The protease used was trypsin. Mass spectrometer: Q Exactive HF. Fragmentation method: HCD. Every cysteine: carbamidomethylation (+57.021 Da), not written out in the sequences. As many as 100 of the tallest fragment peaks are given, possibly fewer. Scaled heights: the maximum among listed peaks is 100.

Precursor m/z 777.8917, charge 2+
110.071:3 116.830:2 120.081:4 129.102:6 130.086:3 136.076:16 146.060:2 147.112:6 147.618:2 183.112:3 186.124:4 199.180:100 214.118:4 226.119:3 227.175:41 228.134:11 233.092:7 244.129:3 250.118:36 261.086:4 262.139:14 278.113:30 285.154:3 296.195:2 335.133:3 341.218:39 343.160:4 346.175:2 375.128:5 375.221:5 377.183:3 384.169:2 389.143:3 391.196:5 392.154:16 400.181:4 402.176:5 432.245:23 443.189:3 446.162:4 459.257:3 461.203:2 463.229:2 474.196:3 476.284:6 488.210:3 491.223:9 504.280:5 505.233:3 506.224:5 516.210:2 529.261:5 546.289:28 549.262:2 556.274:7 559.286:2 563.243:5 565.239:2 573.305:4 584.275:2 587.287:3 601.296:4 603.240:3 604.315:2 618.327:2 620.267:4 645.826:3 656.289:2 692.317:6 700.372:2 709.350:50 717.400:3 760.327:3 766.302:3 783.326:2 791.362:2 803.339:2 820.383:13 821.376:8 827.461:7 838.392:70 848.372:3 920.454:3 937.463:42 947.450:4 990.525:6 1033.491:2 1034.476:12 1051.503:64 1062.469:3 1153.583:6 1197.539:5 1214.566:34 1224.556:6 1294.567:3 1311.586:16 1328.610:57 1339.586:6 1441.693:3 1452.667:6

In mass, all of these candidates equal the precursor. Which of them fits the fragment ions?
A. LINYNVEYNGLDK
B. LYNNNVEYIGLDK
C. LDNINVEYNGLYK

Select A (LINYNVEYNGLDK).

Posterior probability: 99%
Assignments: a2 = 199.180; y7 = 838.392; y9 = 1051.503; y11 = 1328.610; y6 = 709.350; y8 = 937.463; b2 = 227.175; b3 = 341.218; int NY-CO = 250.118; y10 = 1214.566; int NY = 278.113; y5 = 546.289; y4 = 432.245; Y immonium = 136.076; y11-NH3 = 1311.586; int NYN = 392.154; y2 = 262.139; y7-H2O = 820.383; y9-NH3 = 1034.476; int IN = 228.134; int NYNV = 491.223; y6-NH3 = 692.317; y1 = 147.112; y1-H2O = 129.102; a4 = 476.284; int INY = 391.196; y10-NH3 = 1197.539; y5-NH3 = 529.261; b4 = 504.280; int YNVE = 506.224; y3 = 375.221; int NV = 214.118; int NVE = 343.160; b5-NH3 = 601.296; int NV-CO = 186.124; int NGLD = 400.181; int YNG = 335.133; y12 = 1441.693; y1-NH3 = 130.086; int YNV = 377.183; y2-H2O = 244.129; int NGL = 285.154; y9-H2O = 1033.491; y6-H2O 2+ = 346.175; b6-NH3 = 700.372; b5 = 618.327; y11-NH3 2+ = 656.289